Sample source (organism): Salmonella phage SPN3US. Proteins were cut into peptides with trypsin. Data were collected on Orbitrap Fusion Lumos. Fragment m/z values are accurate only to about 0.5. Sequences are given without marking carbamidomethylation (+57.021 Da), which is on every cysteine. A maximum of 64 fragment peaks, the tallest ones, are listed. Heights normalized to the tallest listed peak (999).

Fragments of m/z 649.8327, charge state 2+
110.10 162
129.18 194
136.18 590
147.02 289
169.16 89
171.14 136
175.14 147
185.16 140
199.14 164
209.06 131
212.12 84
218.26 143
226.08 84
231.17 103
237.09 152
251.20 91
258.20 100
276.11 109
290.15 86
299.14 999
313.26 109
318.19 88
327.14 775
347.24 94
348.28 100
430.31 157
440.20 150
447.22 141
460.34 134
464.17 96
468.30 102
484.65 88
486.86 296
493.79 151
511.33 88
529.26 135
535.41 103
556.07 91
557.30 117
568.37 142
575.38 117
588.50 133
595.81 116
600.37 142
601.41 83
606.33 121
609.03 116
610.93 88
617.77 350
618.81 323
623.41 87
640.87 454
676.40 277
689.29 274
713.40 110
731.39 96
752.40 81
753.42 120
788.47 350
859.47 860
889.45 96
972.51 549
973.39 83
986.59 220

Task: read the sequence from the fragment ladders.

The neutral mass is 1297.651 Da for the 2+ precursor at m/z 649.8327.

Start at 19.018 (water plus a proton) and follow the y series from the C-terminus:
y1 147.02: +128.00 = K/Q
y2 276.11: +129.09 = E
y4 529.26: +253.15 = a gap consistent with P + R
y5 689.29: +160.03 = C(+57.02)
y6 788.47: +99.18 = V
y7 859.47: +71.00 = A
y8 972.51: +113.04 = L/I
Beyond the last y ion, up to the whole peptide (MH+): 326.15 = maybe Y + Y

b series from the N-terminal end, starting value H+ (1.007):
b2 327.14: +326.13 = maybe Y + Y
b3 440.20: +113.06 = L/I

Putting the steps together: <326.13>LAVC<253.15>E(K/Q). This is not a full sequence. L = Leu or Ile.

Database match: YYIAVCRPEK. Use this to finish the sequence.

- YY: calculated 326.127, observed 326.13
- RP: calculated 253.154, observed 253.15
Its calculated mass is 1297.649 Da, and the precursor gives 1297.651.

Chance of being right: 99%
Peak assignments: y1+ at 147.02 | y2+ at 276.11 | a2+ at 299.14 | b2+ at 327.14 | y7++ at 430.31 | b3+ at 440.20 | y8++ at 486.86 | b4+ or y4-H2O+ at 511.33 | y4+ at 529.26 | precursor-H2O++ at 640.87 | y5+ at 689.29 | b6-H2O+ at 752.40 | y6+ at 788.47 | y7+ at 859.47 | y8+ at 972.51 | y8+ isotope at 973.39